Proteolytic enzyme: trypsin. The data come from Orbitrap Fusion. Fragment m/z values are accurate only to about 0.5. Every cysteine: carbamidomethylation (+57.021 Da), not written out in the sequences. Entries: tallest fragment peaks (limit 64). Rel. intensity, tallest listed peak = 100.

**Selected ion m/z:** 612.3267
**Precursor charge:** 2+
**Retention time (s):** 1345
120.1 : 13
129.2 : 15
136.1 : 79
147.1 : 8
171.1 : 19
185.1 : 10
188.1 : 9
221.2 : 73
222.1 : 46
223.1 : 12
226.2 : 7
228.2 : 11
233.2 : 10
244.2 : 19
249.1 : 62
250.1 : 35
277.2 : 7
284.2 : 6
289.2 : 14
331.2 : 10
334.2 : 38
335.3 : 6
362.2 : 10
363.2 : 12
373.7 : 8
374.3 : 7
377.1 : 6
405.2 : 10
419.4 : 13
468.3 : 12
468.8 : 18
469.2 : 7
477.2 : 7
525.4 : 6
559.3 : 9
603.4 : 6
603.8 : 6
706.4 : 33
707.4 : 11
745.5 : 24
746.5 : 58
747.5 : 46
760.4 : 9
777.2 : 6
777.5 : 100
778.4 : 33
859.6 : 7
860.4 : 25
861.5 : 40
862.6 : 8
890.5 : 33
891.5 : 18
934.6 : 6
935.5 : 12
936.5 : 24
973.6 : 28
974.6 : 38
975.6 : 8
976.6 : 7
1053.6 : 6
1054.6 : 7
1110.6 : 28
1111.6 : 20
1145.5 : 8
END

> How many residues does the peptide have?
The peptide has 11 residues.

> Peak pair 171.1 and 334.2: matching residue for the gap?
Taking the difference yields 163.1, in agreement with tyrosine (Y), residue mass 163.1.

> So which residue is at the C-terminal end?
That is lysine (K).

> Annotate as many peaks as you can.
- imm(F), 120.1
- y1-18, 129.2
- imm(Y), 136.1
- y1, 147.1
- b2, 171.1
- y2-18, 226.2
- y2, 244.2
- y3, 331.2
- b3, 334.2
- y5, 559.3
- parent-18^2, 603.4
- y6, 706.4
- y6 isotope, 707.4
- y7-17, 760.4
- y7, 777.5
- y7 isotope, 778.4
- y8, 890.5
- y8 isotope, 891.5
- y9, 1053.6
- y10, 1110.6
- y10 isotope, 1111.6

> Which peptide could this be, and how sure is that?
IGYIAFNNSPK
Conf.: 0.99

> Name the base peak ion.
The peak at m/z 777.5 belongs to y7, i.e. the last 7 residues (AFNNSPK), charge 1+.

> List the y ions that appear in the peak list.
y1, y2, y3, y5, y6, y7, y8, y9 and y10.

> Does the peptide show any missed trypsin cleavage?
No.